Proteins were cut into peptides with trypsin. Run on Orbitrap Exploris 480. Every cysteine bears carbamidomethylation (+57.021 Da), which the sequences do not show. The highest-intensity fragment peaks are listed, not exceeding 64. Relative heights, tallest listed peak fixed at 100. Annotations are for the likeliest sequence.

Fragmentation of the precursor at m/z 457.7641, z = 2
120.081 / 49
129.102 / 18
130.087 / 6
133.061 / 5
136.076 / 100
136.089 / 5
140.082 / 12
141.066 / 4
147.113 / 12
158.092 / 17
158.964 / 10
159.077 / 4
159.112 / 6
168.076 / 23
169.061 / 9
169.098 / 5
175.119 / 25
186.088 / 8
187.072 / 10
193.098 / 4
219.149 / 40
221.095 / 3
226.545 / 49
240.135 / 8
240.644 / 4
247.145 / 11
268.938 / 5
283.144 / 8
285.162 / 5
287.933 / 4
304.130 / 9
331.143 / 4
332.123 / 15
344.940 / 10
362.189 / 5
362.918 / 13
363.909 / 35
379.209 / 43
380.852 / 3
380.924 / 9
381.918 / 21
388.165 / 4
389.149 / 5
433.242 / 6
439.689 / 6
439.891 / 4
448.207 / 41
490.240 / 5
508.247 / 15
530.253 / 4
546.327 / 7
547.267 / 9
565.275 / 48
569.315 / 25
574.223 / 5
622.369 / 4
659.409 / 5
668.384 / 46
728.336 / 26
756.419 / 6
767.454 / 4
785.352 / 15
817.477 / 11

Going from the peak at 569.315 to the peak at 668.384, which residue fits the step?
The two peaks differ by 99.069; this matches valine (V), residue mass 99.068.

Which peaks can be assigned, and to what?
{"imm. F": 120.08, "y6": 668.38, "a2": 219.15, "y1": 175.12, "y5": 569.32, "y1-NH3": 158.09, "b2": 247.15, "y5^2": 285.16, "y7": 767.45}

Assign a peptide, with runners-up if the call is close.
1) FVVGSHLR, probability 95%

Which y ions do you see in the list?
y1, y5, y6 and y7.

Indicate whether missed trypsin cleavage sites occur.
The peptide contains none.